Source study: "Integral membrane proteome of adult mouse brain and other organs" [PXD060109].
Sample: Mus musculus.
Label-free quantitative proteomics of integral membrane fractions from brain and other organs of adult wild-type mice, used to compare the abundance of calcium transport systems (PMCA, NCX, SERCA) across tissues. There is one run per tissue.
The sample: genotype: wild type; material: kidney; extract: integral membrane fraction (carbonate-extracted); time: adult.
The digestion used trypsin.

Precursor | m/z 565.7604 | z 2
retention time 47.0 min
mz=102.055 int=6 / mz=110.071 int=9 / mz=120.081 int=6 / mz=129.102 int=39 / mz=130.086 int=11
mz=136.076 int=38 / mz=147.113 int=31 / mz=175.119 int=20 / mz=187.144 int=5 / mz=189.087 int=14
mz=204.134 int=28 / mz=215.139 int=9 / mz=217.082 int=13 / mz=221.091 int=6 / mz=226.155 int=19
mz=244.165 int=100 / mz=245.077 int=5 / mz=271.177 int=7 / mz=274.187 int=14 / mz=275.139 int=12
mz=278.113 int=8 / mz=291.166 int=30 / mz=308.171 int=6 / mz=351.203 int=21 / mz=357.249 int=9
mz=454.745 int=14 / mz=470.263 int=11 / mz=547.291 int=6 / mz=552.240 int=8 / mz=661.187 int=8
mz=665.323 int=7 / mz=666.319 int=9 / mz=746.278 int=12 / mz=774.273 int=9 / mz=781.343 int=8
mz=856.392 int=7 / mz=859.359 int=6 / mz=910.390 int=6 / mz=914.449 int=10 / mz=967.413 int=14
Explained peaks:
  244.165 y2
  129.102 y1-H2O
  147.113 y1
  226.155 y2-H2O
  454.745 y8^2+
  746.278 a7
  130.086 y1-NH3
  774.273 b7
  110.071 imm(H)
  357.249 y3
  661.187 b6
  102.055 imm(E)
  308.171 internal GHI
Candidate: AC[Trioxidation]DEGHIIPK
Confidence in the match: fairly confident
Calculated monoisotopic mass: 1129.5074 Da; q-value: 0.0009; Species: Mus musculus; Order not fixed by the main ion series: A1-C2, D3-H6